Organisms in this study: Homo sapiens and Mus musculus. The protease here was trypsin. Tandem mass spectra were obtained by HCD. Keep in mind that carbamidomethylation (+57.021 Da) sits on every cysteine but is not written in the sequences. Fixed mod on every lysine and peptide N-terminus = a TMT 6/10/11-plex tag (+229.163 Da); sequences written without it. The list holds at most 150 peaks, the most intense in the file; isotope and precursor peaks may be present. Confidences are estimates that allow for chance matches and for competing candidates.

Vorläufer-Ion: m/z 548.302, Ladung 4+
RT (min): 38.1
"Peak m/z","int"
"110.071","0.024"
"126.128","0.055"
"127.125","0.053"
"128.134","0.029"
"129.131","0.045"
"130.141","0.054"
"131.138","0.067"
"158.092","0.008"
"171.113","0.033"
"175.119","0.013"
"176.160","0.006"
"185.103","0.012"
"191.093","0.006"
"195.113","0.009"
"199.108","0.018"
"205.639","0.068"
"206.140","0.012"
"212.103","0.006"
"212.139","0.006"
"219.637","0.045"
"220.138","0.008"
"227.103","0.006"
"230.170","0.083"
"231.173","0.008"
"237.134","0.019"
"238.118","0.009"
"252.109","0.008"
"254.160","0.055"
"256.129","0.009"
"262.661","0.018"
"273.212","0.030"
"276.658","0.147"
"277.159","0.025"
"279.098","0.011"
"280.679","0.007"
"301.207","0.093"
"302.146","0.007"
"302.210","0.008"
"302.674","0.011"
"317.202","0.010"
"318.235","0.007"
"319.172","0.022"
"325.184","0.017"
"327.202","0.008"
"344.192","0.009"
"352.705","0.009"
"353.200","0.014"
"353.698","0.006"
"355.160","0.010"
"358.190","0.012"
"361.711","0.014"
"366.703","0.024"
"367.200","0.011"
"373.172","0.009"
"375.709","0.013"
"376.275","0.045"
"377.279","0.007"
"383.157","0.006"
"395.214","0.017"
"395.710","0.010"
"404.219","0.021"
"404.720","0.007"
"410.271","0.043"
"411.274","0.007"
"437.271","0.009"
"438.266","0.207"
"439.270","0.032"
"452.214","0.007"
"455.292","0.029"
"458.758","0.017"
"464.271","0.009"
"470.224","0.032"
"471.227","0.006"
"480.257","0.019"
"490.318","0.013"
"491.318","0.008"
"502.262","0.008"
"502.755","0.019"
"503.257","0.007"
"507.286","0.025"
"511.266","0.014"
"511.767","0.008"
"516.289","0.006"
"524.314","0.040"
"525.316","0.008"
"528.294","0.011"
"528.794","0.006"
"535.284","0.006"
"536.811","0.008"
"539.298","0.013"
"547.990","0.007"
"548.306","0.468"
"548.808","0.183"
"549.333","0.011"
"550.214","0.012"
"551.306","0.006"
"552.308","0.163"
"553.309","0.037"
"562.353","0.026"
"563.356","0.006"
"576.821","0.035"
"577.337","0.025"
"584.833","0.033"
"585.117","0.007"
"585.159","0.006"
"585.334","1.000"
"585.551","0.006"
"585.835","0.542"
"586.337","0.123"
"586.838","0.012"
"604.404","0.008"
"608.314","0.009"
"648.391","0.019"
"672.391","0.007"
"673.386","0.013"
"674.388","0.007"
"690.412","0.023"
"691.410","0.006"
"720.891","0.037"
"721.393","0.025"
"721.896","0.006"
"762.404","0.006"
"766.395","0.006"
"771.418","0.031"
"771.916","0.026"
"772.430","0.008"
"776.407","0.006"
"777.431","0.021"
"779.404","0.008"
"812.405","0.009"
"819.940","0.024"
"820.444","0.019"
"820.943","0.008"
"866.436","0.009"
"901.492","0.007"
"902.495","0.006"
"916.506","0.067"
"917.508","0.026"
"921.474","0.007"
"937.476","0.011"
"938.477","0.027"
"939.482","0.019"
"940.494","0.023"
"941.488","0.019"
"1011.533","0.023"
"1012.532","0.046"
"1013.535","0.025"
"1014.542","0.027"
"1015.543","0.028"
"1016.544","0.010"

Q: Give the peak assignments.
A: 110.071 imm H | 126.128 tag reporter | 127.125 tag reporter | 128.134 tag reporter | 129.131 tag reporter | 130.141 tag reporter | 131.138 tag reporter | 171.113 internal-PT-CO | 199.108 internal-PT | 212.103 internal-NP | 219.637 b2(2+) | 220.138 b2(2+)+i | 227.103 internal-PE | 230.170 intact tag | 231.173 intact tag+i | 238.118 internal-PTG-H2O | 252.109 internal-HN | 254.160 internal-PR | 256.129 internal-PTG | 273.212 a1 | 276.658 b3(2+) | 277.159 b3(2+)+i | 301.207 b1 | 302.210 b1+i | 325.184 b4(2+) | 355.160 internal-PEQ | 366.703 b5-H2O(2+) | 373.172 internal-TGVD | 375.709 b5(2+) | 376.275 y1 | 377.279 y1+i | 395.214 b6-H2O(2+) | 404.219 b6(2+) | 404.720 b6(2+)+i | 410.271 a2 | 411.274 a2+i | 438.266 b2 | 439.270 b2+i | 458.758 y5(2+) | 470.224 internal-PTGVD | 471.227 internal-PTGVD+i | 480.257 internal-PRPE | 502.262 b8-H2O(2+) | 502.755 b8-NH3(2+) | 503.257 b8-NH3(2+)+i | 511.266 b8(2+) | 511.767 b8(2+)+i | 524.314 a3 | 525.316 a3+i | 528.294 y6-NH3(2+) | 528.794 y6-NH3(2+)+i | 535.284 b3-NH3 | 536.811 y6(2+) | 552.308 b3 | 553.309 b3+i | 562.353 y2 | 563.356 y2+i | 576.821 y7-NH3(2+) | 585.334 y7(2+) | 585.835 y7(2+)+i | 586.337 y7(2+)+2i | 586.838 y7(2+)+3i | 608.314 internal-PRPEQ | 673.386 y3-NH3 | 674.388 y3-NH3+i | 690.412 y3 | 691.410 y3+i | 720.891 y10(2+) | 721.393 y10(2+)+i | 721.896 y10(2+)+2i | 762.404 y11-H2O(2+) | 771.418 y11(2+) | 771.916 y11(2+)+i | 819.940 y12(2+) | 820.444 y12(2+)+i | 820.943 y12(2+)+2i | 916.506 y5 | 917.508 y5+i

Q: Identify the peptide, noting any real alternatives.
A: AHNPTGVDPRPEQWK, confident, 99%

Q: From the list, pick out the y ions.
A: y1, y2, y3, y5, y6, y7, y10, y11 and y12.